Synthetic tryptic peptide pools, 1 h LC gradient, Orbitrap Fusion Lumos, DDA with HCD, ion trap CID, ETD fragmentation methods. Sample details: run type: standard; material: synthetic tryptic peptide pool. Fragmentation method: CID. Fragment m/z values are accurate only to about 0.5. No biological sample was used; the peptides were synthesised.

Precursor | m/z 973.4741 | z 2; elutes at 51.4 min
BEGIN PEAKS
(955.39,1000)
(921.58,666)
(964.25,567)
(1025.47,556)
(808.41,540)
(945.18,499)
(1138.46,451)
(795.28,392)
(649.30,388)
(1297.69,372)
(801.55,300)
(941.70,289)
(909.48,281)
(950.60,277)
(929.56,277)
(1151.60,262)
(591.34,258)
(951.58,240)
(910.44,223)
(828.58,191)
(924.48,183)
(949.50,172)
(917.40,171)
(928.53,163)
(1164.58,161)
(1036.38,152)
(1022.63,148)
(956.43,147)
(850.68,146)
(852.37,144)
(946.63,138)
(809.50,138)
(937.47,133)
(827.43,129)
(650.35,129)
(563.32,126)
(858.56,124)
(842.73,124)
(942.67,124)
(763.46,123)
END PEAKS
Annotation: 795.28 (y8) | 808.41 (b9) | 809.50 (b9 M+1) | 921.58 (b10) | 924.48 (y9) | 964.25 (p-18(2+)) | 1022.63 (b11) | 1025.47 (y10) | 1138.46 (y11) | 1151.60 (b12)
Match: ALPGGLDAIITEGGENFSQG
Assignment confidence: about even, 60%
Lower-ranked matches: n/a